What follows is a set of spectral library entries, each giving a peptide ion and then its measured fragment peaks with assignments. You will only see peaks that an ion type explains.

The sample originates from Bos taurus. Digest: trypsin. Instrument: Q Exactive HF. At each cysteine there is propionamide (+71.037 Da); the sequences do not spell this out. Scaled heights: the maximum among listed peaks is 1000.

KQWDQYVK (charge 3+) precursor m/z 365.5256
• 84.04,443 = Q-17 immonium
• 84.08,633 = K-17 immonium
• 88.04,53 = D immonium
• 101.07,233 = Q immonium
• 120.08,79 = b2-18^2
• 129.10,645 = y1-18
• 130.09,300 = y1-17
• 136.08,1000 = Y immonium
• 147.11,643 = y1
• 159.09,95 = W immonium
• 222.12,59 = b3^2
• 228.17,39 = y2-18
• 239.15,72 = b2-18
• 240.13,92 = b2-17
• 246.18,296 = y2
• 257.16,85 = b2
• 279.64,57 = b4^2
• 409.24,199 = y3
• 443.24,55 = b3
• 520.28,218 = y4-17
• 558.27,110 = b4
Probability: 0.99

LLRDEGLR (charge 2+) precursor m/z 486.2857
• 84.04,81 = E-18 immonium
• 86.10,1000 = L/I immonium
• 102.06,56 = E immonium
• 112.09,99 = R-17 immonium
• 158.09,135 = y1-17
• 175.12,451 = y1
• 199.18,247 = a2
• 227.18,94 = b2
• 345.23,156 = y3
• 383.28,37 = b3
• 421.23,49 = y7-17^2
• 474.27,300 = y4
• 477.28,84 = parent-18^2
• 477.78,210 = parent-17^2
• 498.30,252 = b4
• 589.29,101 = y5
• 627.35,93 = b5
• 684.37,128 = b6
• 728.36,179 = y6-17
• 769.46,133 = a7
• 797.45,174 = b7
• 841.45,106 = y7-17
Probability: 0.99

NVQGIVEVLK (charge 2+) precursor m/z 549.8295
• 84.04,86 = E-18 immonium
• 84.08,60 = K-17 immonium
• 86.10,438 = L/I immonium
• 87.06,52 = a1
• 101.07,169 = Q immonium
• 102.06,31 = E immonium
• 129.10,81 = y1-18
• 130.09,37 = y1-17
• 143.12,195 = internal GI-28
• 147.11,106 = y1
• 171.11,117 = internal GI
• 186.12,1000 = a2
• 197.09,19 = b2-17
• 214.12,278 = b2
• 228.13,46 = internal VQ
• 229.12,40 = internal VE
• 242.18,25 = y2-18
• 260.20,63 = y2
• 299.17,29 = internal QGI
• 342.18,49 = b3
• 359.26,74 = y3
• 399.22,47 = internal GIVE
• 434.27,137 = y8-18^2
• 470.30,37 = y4-18
• 488.31,89 = y4
• 587.38,113 = y5
• 700.46,30 = y6
• 757.48,270 = y7
• 867.53,30 = y8-18
• 868.51,167 = y8-17
• 885.54,181 = y8
Probability: 0.99

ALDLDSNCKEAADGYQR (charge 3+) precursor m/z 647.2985
• 136.08,245 = Y immonium
• 157.13,1000 = a2
• 175.12,179 = y1
• 185.13,403 = b2
• 201.12,160 = internal LD-28
• 229.12,153 = internal LD
• 292.13,100 = internal YQ
• 300.15,415 = b3
• 303.14,45 = internal CK
• 303.18,56 = y2
• 344.14,62 = internal DLD
• 376.13,44 = internal SNC
• 519.25,164 = y9^2
• 523.26,488 = y4
• 606.27,44 = y10^2
• 638.28,207 = y5
• 663.30,75 = y11^2
• 698.30,59 = y12-17^2
• 706.81,276 = y12^2
• 709.32,198 = y6
• 755.82,50 = y13-17^2
• 764.33,278 = y13^2
• 780.36,325 = y7
• 820.87,205 = y14^2
• 869.37,59 = y15-18^2
• 869.87,142 = y15-17^2
• 878.38,701 = y15^2
• 909.40,321 = y8
• 1211.55,53 = y10
Probability: 0.99